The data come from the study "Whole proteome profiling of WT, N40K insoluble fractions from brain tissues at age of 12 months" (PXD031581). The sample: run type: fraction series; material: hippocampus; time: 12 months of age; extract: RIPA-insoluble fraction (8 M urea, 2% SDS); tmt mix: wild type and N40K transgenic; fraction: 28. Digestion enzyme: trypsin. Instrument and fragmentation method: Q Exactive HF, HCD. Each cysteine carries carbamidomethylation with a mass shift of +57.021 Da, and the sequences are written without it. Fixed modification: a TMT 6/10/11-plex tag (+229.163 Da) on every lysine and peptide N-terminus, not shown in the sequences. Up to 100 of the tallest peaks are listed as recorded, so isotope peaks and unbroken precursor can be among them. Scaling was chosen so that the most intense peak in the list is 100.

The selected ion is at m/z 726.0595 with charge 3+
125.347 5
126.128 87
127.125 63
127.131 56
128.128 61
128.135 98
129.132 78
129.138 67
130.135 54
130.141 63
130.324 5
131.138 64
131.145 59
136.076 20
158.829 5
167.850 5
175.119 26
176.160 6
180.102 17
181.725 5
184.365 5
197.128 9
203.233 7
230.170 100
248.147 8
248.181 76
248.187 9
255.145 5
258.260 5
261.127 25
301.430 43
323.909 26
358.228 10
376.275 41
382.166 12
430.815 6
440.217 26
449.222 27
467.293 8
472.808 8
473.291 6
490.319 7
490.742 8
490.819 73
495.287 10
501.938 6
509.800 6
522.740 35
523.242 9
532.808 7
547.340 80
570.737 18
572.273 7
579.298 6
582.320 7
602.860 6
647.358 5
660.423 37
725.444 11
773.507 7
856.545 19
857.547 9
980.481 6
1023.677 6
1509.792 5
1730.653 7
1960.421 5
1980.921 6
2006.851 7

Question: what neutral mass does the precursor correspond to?
Result 2175.157 Da; calc: (m/z − 1.00728) × 3.

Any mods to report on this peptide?
Yes, it carries oxidation on M7 and oxidation on M10.

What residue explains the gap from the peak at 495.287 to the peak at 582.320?
The gap is 87.033, which matches serine (S), residue mass 87.032.

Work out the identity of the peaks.
376.275  y1 +K
490.319  y2 +N
547.340  y3 +G
660.423  y4 +I
773.507  y5 +L
358.228  b1 +Q
495.287  b2 +H
248.147  b2(2+)
582.320  b3 +S
449.222  b6(2+) +NSN
522.740  b7(2+) +M(+15.99)
572.273  b8(2+) +V
473.291  y2-NH3
856.545  y6-CH4SO
440.217  b6-H2O(2+)
467.293  a2
230.170  cleaved tag
126.128  tag reporter
127.125  tag reporter
127.131  tag reporter
128.128  tag reporter
128.135  tag reporter
129.132  tag reporter
129.138  tag reporter
130.135  tag reporter
130.141  tag reporter
131.138  tag reporter
131.145  tag reporter
523.242  b7(2+)+i
857.547  y6-CH4SO+i

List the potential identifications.
QHSNSNM(+15.99)VIM(+15.99)LIGNK
Confidence in the match: 99%